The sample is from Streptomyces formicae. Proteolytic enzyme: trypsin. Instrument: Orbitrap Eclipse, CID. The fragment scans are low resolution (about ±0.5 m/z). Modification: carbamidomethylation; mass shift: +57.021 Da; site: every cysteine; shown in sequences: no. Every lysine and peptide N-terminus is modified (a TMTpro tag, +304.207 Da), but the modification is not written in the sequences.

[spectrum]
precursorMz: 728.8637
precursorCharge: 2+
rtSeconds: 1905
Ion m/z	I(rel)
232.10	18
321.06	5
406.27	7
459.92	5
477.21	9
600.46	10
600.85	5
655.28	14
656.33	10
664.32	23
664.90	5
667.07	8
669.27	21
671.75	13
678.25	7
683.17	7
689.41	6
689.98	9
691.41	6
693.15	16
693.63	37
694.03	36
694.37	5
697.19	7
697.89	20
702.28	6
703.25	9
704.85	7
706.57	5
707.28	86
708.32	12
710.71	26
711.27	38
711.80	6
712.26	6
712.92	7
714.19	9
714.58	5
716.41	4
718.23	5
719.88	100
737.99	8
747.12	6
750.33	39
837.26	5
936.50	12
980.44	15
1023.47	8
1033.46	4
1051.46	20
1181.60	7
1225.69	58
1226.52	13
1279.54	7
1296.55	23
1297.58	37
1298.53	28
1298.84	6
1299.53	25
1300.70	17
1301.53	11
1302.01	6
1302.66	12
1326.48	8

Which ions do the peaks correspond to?
693.63  y5
750.33  y6 +G
837.26  y7 +S
936.50  y8 +V
1051.46  y9 +D
406.27  b1 +T
707.28  b4 +DVS
1033.46  y9-H2O
689.41  b4-H2O
719.88  precursor-H2O^2+
708.32  b4 isotope

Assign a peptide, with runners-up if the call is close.
1. TDVSGNPCFR | 95%